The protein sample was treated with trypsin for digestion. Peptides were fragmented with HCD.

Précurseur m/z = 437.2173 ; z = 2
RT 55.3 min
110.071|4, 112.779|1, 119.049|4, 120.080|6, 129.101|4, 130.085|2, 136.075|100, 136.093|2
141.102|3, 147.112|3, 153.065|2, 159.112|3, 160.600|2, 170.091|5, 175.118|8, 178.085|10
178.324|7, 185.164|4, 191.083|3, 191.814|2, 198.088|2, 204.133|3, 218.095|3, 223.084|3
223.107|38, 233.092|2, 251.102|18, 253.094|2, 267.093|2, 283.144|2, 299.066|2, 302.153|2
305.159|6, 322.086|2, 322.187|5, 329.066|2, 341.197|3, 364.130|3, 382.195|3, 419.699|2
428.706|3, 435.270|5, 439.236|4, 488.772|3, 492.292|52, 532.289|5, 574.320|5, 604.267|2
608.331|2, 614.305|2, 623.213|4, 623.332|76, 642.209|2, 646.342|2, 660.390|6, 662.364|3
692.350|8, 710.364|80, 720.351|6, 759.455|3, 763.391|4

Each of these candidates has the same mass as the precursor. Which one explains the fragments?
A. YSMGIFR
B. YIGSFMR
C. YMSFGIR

It is A, YSMGIFR. Per candidate, the matched b and y ions number 7 for A, 2 for B and 3 for C.

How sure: 0.99
Matched peaks: [(120.080, "imm(F)"), (136.075, "imm(Y)"), (175.118, "y1"), (223.107, "a2"), (233.092, "b2-H2O"), (251.102, "b2"), (302.153, "internal MGI"), (305.159, "y2-NH3"), (322.187, "y2"), (364.130, "b3-H2O"), (428.706, "precursor-NH3²⁺"), (435.270, "y3"), (492.292, "y4"), (623.332, "y5"), (692.350, "y6-H2O"), (710.364, "y6")]